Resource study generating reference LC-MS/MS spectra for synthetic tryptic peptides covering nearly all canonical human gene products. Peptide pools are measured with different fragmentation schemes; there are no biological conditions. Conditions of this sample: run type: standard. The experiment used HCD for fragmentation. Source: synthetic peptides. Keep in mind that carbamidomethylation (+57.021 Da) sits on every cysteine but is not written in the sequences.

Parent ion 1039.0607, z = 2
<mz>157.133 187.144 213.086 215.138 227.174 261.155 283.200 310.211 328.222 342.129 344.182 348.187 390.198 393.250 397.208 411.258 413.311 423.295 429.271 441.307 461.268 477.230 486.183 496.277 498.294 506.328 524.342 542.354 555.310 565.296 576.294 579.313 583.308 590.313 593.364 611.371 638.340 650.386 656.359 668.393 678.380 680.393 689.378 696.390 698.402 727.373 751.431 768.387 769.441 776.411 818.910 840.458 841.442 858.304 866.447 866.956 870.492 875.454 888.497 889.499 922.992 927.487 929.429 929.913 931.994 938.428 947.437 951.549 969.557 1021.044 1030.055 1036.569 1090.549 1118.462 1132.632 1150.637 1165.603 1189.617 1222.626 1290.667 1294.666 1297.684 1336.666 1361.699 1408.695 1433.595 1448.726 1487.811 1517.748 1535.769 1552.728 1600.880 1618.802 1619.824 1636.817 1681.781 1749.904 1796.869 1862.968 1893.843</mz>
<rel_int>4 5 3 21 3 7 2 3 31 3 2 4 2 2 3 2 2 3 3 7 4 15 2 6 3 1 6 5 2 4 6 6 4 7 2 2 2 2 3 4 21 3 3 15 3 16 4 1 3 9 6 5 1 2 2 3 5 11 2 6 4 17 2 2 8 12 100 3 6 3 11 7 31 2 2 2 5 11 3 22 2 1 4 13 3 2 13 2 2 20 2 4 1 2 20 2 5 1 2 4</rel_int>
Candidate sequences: {"TLLLTSSATVYSIHISEGGK": "99%"}
Modified residues: none
Formula: C92H153N23O31
Calculated monoisotopic mass: 2076.1103 Da
Precursor mass error: -1.7 ppm
Intensity explained: 55%
Backbone bonds with an ion: 16 of 19
Precursor neutral mass: 2076.107 Da
Ions assigned:
261.155 → y3
390.198 → y4
477.230 → y5
590.313 → y6
727.373 → y7
840.458 → y8
927.487 → y9
1090.549 → y10
1189.617 → y11
1290.667 → y12
1361.699 → y13
1448.726 → y14
1535.769 → y15
768.387 → y15²⁺
1636.817 → y16
818.910 → y16²⁺
1749.904 → y17
875.454 → y17²⁺
1862.968 → y18
931.994 → y18²⁺
215.138 → b2
328.222 → b3
441.307 → b4
542.354 → b5
888.497 → b9
1150.637 → b11
1487.811 → b14
1600.880 → b15
1517.748 → y15-H2O
1618.802 → y16-H2O
866.447 → y17-H2O²⁺
922.992 → y18-H2O²⁺
310.211 → b3-H2O
423.295 → b4-H2O
524.342 → b5-H2O
611.371 → b6-H2O
698.402 → b7-H2O
769.441 → b8-H2O
870.492 → b9-H2O
969.557 → b10-H2O
1132.632 → b11-H2O
187.144 → a2
413.311 → a4
1030.055 → precursor-H2O²⁺
227.174 → internal-LL
866.956 → y17-H2O²⁺ 13C